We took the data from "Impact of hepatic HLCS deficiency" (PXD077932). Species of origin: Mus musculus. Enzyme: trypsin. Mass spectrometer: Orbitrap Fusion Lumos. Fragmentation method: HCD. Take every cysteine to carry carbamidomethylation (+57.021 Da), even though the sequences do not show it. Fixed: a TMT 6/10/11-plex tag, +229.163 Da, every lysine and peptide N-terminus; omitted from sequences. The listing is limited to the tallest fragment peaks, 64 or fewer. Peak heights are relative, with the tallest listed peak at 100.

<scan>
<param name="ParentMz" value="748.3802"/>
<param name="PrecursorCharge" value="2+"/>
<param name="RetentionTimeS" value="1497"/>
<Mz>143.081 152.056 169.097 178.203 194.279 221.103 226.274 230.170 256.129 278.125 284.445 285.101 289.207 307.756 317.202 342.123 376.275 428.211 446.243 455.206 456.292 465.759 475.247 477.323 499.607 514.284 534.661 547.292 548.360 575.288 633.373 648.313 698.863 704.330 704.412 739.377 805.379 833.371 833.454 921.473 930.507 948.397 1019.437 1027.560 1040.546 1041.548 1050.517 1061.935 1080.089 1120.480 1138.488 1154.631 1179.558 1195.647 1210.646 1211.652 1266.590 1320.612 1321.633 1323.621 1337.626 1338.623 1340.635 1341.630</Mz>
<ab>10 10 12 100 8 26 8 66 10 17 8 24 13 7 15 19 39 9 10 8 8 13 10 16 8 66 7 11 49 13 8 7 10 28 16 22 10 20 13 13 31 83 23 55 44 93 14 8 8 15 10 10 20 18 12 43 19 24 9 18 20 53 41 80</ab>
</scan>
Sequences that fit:
1) SEEEEDATK, 99%
Mods: only the fixed ones; Molecular formula: C56[13C]8H104N12[15N]2O26; Precursor mass error: +0.2 ppm; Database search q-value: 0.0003; Protein match: RNA 3'-terminal phosphate cyclase (RtcA, Q9D7H3); Residues: 341-349; Taxon: Mus musculus; Residues whose order the peaks leave open: none
Peak annotations: b6 948.397 | intact tag 230.170 | y3 548.360 | y1 376.275 | b4 704.330 | b7 1019.437 | precursor-H2O^2 739.377 | b5 833.371 | y8 1179.558 | y2 477.323 | b1 317.202 | b8 1120.480 | y7 1050.517 | a1 289.207 | b3 575.288 | y6 921.473 | a3 547.292 | a5 805.379 | b2 446.243